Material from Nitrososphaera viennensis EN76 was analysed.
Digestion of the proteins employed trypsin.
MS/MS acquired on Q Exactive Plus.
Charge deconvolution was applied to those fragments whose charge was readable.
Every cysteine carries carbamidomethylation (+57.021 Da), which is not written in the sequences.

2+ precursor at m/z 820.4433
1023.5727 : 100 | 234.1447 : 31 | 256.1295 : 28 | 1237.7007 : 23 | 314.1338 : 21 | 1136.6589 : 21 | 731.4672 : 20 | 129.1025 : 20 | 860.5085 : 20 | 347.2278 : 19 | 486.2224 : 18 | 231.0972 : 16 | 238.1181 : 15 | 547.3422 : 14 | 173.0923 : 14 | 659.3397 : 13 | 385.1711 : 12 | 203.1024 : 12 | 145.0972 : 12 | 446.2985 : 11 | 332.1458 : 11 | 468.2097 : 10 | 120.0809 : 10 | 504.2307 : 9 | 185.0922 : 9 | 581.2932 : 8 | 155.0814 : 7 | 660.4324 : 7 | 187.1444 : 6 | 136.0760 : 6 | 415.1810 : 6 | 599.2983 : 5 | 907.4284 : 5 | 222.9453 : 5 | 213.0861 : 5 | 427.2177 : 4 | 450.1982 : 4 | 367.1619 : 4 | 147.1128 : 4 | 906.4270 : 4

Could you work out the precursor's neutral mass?
Mass (neutral) 1638.872 Da, computed as (m/z − 1.00728) × 2.

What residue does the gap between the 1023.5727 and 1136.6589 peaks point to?
The gap is 113.0862, which matches leucine or isoleucine (L/I), residue mass 113.0841.

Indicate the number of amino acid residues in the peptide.
15 residues long.

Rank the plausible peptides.
ATTETIYEALTVISK
Confidence: almost certain

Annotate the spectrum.
147.1128 y1; 234.1447 y2; 347.2278 y3; 446.2985 y4; 547.3422 y5; 660.4324 y6; 731.4672 y7; 860.5085 y8; 1023.5727 y9; 1136.6589 y10; 1237.7007 y11; 173.0923 b2; 504.2307 b5; 129.1025 y1-H2O; 155.0814 b2-H2O; 256.1295 b3-H2O; 385.1711 b4-H2O; 486.2224 b5-H2O; 599.2983 b6-H2O; 145.0972 a2; 185.0922 int(TT-H2O); 203.1024 int(TT); 213.0861 int(TE-H2O); 231.0972 int(TE); 314.1338 int(TTE-H2O); 332.1458 int(TTE); 136.0760 Imm-Y

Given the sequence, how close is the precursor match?
Calculation gives m/z 820.4431, hence an error of +0.3 ppm.

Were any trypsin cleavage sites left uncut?
No missed cleavages.

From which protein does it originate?
Succinyl-CoA ligase (ADP-forming) beta subunit (sucC, A0A060HDX2), residues 281 to 295.

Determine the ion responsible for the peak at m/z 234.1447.
That peak, m/z 234.1447, is y2: the last 2 residues (SK), charge 1+.